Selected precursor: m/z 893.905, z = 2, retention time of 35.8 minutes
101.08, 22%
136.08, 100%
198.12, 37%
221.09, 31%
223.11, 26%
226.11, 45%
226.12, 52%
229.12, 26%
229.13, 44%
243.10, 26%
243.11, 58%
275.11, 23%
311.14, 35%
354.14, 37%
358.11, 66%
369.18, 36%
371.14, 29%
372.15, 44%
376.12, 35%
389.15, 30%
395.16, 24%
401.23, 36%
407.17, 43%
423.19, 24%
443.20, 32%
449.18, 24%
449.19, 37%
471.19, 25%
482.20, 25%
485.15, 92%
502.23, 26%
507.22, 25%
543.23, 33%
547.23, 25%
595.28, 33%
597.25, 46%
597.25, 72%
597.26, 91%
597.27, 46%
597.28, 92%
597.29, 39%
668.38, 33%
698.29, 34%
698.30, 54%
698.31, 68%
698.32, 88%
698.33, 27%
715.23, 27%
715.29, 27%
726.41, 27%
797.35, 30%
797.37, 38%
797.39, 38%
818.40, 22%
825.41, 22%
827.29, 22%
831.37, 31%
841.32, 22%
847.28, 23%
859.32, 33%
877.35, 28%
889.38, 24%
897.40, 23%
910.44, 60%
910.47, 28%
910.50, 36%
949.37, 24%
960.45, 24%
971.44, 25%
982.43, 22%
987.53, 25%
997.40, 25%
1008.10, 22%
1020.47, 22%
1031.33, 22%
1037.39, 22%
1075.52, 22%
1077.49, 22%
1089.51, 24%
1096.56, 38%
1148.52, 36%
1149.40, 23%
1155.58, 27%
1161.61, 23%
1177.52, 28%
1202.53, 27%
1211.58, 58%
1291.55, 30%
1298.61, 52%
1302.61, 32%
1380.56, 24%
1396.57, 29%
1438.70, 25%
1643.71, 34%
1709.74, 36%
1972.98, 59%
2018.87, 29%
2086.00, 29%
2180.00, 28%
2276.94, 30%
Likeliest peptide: EMDLSDWLVTPQESH - 99%
Modifications: none
Matched intensity: 25%
From protein: Nuclear receptor coactivator 4 (NCOA4, Q13772)
Location: 298-312
Precursor neutral mass: 1785.795 Da
Residues whose order the peaks leave open: E1-D3, P11-Q12, S14-H15
What each peak is:
243.11	y2
354.14	y3-H2O
358.11	b3-H2O
371.14	int. SDW-H2O
372.15	y3
376.12	b3
389.15	int. SDW
471.19	b4-H2O
482.20	y4-H2O
502.23	int. LSDW
597.26	y5
597.29	y10-H2O++
698.31	y6
797.39	y7
859.32	b7-H2O
877.35	b7
910.47	y8
1089.51	b9
1096.56	y9
1211.58	y10
1298.61	y11

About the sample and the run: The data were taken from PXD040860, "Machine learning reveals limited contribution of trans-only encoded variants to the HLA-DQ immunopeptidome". The origin of the sample is Homo sapiens. Sample details: run type: fraction series; strain: IHW09004; material: HLA-homozygous B lymphoblastoid cells; medium: RPMI with 15% fetal bovine serum and sodium pyruvate; extract: HLA-DQ-bound peptides (SPVL3 antibody affinity eluate); fraction: RP-HPLC fraction 24. The spectra come from peptides that were not subjected to protease digestion. The data come from TripleTOF 5600.